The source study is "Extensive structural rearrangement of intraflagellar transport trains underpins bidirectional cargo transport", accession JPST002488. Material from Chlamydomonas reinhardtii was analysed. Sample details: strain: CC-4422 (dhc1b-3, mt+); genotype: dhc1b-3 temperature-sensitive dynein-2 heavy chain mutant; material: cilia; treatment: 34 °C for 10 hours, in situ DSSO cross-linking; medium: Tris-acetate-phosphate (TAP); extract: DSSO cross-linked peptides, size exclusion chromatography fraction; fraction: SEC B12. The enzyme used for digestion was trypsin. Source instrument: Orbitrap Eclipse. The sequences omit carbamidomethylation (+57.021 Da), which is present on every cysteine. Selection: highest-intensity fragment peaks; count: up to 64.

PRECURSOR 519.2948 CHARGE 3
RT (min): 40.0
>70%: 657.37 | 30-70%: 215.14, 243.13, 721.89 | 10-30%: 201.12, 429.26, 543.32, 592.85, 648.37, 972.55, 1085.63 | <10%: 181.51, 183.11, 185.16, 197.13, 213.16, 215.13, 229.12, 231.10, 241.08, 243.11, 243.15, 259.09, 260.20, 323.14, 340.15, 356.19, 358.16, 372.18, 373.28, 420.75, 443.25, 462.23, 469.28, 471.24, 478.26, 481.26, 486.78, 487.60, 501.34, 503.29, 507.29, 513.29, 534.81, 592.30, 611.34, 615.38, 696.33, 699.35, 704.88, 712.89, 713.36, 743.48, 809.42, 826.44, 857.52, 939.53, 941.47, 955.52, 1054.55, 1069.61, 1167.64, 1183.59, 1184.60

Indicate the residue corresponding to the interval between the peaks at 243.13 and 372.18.
The observed gap, 129.05, agrees with the residue mass of glutamate (E), 129.04.

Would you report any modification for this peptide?
No modifications to list.

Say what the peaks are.
y2 +IK at 260.20 | y3 +I at 373.28 | y4 +Q at 501.34 | y5 +N at 615.38 | y6 +K at 743.48 | y7 +N at 857.52 | y7++ at 429.26 | y8 +D at 972.55 | y8++ at 486.78 | y9 +L at 1085.63 | y9++ at 543.32 | y10++ +V at 592.85 | y11++ +E at 657.37 | y12++ +E at 721.89 | b2 +LE at 243.13 | b3 +E at 372.18 | b4 +V at 471.24 | b6 +LD at 699.35 | b10 at 1183.59 | b10++ at 592.30 | y7-NH3++ at 420.75 | y8-NH3 at 955.52 | y8-NH3++ at 478.26 | y9-NH3++ at 534.81 | y11-H2O++ at 648.37 | y12-H2O++ at 712.89 | a2 at 215.14 | a4 at 443.25 | precursor-H2O+++ at 513.29 | int(VL-CO) at 185.16 | int(EV-CO) at 201.12 | int(VL) at 213.16 | int(EV) at 229.12 | int(EE-CO) at 231.10 | int(EE-H2O) at 241.08 | int(NQ) at 243.11 | int(NK) at 243.15 | int(EE) at 259.09 | int(EEV-H2O) at 340.15 | int(NQI) at 356.19 | int(EEV) at 358.16 | int(NQII) at 469.28 | b10 13C at 1184.60

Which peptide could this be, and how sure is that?
- LEEVLDNKNQIIK - almost certain

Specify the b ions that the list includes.
b2, b3, b4, b6 and b10.

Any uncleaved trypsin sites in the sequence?
Count: 1. Location: after K8.